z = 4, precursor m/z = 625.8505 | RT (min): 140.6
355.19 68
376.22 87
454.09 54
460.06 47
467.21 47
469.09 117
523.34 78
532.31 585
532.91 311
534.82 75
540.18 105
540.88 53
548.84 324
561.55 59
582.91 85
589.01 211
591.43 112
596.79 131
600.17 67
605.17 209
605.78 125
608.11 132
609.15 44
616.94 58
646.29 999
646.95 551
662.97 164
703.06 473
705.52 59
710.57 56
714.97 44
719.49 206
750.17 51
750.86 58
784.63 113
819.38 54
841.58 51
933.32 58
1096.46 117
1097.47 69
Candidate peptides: {"YHYELLNYIDLPVLAIHGK[TMT6plex]": "fairly confident, 90%"}
PTMs: a TMT 6/10/11-plex tag on K19
Formula: C117[13C]4H183N26[15N]O30
Calculated mass: 2499.3729 Da
Precursor mass error: +0.0 ppm
Order taken from the database: Y1-L6, P12-G18
Peak identities: 376.22 y1, 532.31 y8++, 589.01 y9++, 646.29 y10++, 703.06 y11++, 469.09 y11+++, 784.63 y12++, 841.58 y13++, 561.55 y13+++, 819.38 b6, 933.32 b7, 467.21 b7++, 1096.46 b8, 548.84 b8++, 605.17 b9++, 662.97 b10++, 719.49 b11++, 596.79 b9-NH3++ or b9-H2O++, 1097.47 b8 isotope

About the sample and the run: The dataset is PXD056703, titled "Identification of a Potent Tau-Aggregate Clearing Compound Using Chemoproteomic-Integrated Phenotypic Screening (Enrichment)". Organism: Homo sapiens. Conditions of this sample: strain: SH-SY5Y; material: cell lysate; extract: streptavidin enrichment of probe-labelled proteins. The proteins underwent trypsin digestion. Fragmentation: CID; instrument: Orbitrap Fusion Lumos. MS2 resolution: low (0.5 m/z tolerance).